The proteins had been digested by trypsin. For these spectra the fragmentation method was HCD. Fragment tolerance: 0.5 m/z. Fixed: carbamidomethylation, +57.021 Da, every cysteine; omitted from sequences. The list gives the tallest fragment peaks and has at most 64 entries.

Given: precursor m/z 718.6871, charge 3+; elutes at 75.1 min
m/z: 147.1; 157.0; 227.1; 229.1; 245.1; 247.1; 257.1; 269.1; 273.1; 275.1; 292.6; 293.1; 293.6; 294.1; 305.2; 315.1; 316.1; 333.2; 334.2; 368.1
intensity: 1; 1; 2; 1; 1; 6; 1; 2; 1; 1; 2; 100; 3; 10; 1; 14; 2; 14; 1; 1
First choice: unassigned